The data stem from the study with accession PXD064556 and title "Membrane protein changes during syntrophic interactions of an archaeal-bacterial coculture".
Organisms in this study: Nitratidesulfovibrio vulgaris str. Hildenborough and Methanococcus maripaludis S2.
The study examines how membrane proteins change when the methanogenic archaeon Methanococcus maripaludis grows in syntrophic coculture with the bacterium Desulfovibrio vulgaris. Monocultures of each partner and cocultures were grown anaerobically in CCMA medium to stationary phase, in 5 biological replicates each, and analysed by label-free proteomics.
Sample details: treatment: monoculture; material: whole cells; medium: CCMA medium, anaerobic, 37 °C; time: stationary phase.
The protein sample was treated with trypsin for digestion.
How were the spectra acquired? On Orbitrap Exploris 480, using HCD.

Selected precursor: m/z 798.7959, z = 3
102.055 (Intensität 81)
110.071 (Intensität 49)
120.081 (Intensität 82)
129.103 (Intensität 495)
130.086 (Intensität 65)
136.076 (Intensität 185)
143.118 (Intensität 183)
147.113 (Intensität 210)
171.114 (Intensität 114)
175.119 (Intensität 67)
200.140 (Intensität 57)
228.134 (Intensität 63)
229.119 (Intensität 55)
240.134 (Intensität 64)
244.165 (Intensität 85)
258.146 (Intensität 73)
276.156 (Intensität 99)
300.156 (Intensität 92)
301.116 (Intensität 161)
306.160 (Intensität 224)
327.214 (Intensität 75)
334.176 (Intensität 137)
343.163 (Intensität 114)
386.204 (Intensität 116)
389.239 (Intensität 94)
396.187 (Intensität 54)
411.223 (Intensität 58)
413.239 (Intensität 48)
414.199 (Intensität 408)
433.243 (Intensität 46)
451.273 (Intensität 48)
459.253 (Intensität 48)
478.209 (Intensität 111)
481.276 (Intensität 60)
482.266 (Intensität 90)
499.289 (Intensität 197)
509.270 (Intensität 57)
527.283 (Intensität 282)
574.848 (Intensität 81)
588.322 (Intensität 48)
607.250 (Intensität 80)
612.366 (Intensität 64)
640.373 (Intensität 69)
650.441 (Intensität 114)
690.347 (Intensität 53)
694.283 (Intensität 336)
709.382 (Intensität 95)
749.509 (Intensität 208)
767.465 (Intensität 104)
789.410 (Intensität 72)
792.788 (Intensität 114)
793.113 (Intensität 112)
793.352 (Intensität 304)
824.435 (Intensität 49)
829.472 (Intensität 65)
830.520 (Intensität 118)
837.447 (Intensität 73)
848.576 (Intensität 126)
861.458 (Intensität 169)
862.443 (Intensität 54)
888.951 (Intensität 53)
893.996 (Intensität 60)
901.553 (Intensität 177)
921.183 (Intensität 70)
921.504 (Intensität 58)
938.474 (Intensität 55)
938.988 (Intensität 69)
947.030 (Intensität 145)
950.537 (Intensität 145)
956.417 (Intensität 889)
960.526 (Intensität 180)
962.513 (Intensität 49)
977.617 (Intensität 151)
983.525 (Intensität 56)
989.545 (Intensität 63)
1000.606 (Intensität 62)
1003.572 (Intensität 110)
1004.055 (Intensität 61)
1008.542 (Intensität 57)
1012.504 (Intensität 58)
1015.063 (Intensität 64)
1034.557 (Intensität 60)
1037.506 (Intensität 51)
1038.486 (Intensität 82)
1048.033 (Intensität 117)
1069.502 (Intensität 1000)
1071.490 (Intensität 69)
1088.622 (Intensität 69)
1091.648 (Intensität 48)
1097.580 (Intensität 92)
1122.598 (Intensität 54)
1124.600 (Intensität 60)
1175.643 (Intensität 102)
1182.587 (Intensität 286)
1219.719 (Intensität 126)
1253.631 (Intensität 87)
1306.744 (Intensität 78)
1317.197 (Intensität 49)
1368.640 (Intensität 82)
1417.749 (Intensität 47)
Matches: {"AVRPLIVVENGASKVTEEILEK": 0.99}
Bonds covered: 16 of 21; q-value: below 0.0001; Protein match: DNA-directed RNA polymerase subunit beta (rpoB1, Q6LXI9); Species: Methanococcus maripaludis; Order not fixed by the main ion series: A1-V2, P4-I6, T16-E18
Interpreted peaks:
- imm E, 102.06
- y1-H2O, 129.10
- y1-NH3, 130.09
- a2, 143.12
- y1, 147.11
- b2, 171.11
- y2-H2O, 258.15
- y2, 276.16
- int(ENG), 301.12
- b3, 327.21
- y3, 389.24
- b11++, 574.85
- y10++, 588.32
- b6, 650.44
- y13++, 709.38
- b7, 749.51
- b15++, 767.47
- precursor-H2O+++, 792.79
- precursor-NH3+++, 793.11
- b8, 848.58
- y7, 861.46
- b18++, 947.03
- y8, 960.53
- b9, 977.62
- b19++, 1003.57
- y9, 1088.62
- b10, 1091.65
- y10, 1175.64
- b12, 1219.72
- b13, 1306.74
- y13, 1417.75
Another precursor seems to contribute: GGIDAIIYVSEGDMR (2+, m/z 798.40): y1 175.12, b3 228.13, y2 306.16, b4 343.16, b5 414.20, y4 478.21, b6 527.28, y5 607.25, y6 694.28, y7 793.35, y8 956.42, y9 1069.50, y10 1182.59, y11 1253.63